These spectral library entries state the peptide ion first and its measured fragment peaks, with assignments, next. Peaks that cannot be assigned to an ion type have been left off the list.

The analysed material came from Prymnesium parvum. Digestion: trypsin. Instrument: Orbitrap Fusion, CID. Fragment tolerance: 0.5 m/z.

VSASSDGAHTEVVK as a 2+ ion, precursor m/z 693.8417
246.19 105 y2
404.17 104 a5
469.29 122 y9-H2O²⁺
547.27 102 b6
565.44 154 y11²⁺
575.38 79 y5
600.83 136 y12²⁺
644.34 229 y13²⁺
685.31 999 p-H2O²⁺
712.28 106 y6
784.45 84 a9
812.35 100 b9
840.50 280 y8
1042.48 185 b11 or y10
1141.56 86 b12
Confidence in the match: very strong, 99%

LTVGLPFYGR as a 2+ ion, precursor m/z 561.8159
296.23 89 b3-H2O
353.19 41 b4-H2O
371.23 72 b4
454.74 295 y8²⁺
466.22 352 b5-H2O
484.36 448 b5
505.22 47 y9²⁺
552.87 339 p-H2O²⁺
639.34 999 y5
752.50 87 y6
809.41 306 y7
908.60 296 y8
Confidence in the match: very strong, 99%